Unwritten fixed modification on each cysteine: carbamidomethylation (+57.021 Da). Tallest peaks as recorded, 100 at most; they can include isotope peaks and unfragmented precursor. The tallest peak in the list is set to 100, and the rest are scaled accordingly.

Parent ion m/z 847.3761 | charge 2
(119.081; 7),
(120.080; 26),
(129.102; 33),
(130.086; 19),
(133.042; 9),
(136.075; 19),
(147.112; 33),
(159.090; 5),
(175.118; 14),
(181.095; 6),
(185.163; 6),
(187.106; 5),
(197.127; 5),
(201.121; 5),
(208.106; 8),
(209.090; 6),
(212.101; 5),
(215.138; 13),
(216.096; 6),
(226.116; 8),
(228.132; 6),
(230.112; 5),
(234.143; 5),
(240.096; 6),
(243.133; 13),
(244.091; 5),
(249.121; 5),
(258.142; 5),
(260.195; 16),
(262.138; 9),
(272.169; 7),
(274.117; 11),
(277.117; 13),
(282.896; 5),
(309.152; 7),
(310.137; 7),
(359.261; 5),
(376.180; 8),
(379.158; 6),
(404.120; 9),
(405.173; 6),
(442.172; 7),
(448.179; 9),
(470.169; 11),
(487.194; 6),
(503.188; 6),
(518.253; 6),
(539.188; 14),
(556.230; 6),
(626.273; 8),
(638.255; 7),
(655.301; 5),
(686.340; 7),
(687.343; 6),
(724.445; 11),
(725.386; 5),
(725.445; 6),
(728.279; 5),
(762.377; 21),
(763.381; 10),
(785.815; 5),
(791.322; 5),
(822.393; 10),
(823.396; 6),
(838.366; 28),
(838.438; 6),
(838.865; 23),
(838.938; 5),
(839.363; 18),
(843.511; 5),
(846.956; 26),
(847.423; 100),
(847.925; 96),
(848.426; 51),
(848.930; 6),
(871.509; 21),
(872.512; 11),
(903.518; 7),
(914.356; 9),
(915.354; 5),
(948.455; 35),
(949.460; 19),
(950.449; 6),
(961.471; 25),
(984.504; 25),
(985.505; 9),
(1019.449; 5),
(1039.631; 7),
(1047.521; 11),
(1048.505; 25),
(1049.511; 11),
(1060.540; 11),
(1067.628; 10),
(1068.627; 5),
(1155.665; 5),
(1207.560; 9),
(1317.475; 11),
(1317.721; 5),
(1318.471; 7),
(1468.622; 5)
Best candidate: QPTCCVWCQDVLK
Probability: 99%
Elemental formula: C71H112N20O22S3
Precursor error: -2.7 ppm
Intensity explained: 33%
Cleavages seen: 8 of 12
Observed mass: 1692.738 Da
Residues whose order the peaks leave open: Q1-P2, T3-C4, C8-D10
What each peak is:
129.102 y1-H2O
130.086 y1-NH3
133.042 imm. C(cam)
147.112 y1
159.090 imm. W
208.106 b2-H2O
209.090 b2-NH3
226.116 b2
260.195 y2
309.152 b3-H2O
310.137 b3-NH3
359.261 y3
404.120 CQD internal
470.169 b4-NH3
487.194 b4
503.188 CQDV internal
728.279 b6-H2O
762.377 y6
763.381 y6 13C
838.366 parent-H2O++
838.865 parent-H2O++ 13C
839.363 parent-H2O++ 13C2
914.356 b7-H2O
915.354 b7-H2O 13C
948.455 y7
949.460 y7 13C
1047.521 y8
1207.560 y9
1317.475 b10-H2O
1318.471 b10-H2O 13C
1468.622 y11

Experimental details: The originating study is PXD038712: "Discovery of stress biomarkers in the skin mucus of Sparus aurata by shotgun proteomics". The specimen is from Sparus aurata. Proteins were digested with trypsin. Instrument: Q Exactive.